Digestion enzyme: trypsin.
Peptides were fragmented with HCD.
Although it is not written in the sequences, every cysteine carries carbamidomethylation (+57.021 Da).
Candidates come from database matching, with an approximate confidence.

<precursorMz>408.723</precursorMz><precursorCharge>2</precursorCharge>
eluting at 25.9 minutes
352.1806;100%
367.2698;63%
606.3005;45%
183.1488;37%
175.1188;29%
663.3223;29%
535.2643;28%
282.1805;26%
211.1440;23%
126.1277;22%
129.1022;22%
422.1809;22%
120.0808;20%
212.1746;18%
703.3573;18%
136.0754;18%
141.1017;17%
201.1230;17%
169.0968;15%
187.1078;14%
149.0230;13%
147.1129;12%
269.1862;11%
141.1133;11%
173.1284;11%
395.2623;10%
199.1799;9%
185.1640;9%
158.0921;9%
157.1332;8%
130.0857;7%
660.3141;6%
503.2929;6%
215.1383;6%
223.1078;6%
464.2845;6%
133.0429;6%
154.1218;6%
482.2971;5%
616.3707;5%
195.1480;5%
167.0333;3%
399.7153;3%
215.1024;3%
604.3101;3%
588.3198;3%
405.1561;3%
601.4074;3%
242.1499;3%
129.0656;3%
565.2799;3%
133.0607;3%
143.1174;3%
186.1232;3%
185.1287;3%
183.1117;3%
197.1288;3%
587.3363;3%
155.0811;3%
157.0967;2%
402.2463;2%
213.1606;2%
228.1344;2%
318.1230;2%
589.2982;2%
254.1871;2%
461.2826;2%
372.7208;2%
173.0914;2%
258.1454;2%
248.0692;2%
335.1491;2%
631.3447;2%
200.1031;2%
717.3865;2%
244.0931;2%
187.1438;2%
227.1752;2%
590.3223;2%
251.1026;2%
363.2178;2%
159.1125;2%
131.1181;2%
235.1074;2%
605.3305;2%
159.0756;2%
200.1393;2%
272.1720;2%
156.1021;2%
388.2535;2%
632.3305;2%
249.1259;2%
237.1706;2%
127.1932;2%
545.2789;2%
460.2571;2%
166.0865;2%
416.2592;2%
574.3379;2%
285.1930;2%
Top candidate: LPAISCR [possible, 50%]; else LPALSCR [possible, 50%]
Precursor neutral mass: 815.431 Da
Marked peaks under the best match: immonium C(cam) at 133.0429; int PA-CO at 141.1017; int AI-CO at 157.1332; y1-NH3 at 158.0921; int PA at 169.0968; int IS-CO at 173.1284; y1 at 175.1188; int IS-H2O at 183.1117; a2 at 183.1488; int AI at 185.1287; int IS at 201.1230; b2 at 211.1440; int SC at 248.0692; a3 at 254.1871; b3 at 282.1805; y2-NH3 at 318.1230; y2 at 335.1491; y6²⁺ at 352.1806; a4 at 367.2698; b4 at 395.2623; p-H2O²⁺ at 399.7153; y3-NH3 at 405.1561; y3 at 422.1809; b5-H2O at 464.2845; b5 at 482.2971; y4 at 535.2643; y5 at 606.3005; y6 at 703.3573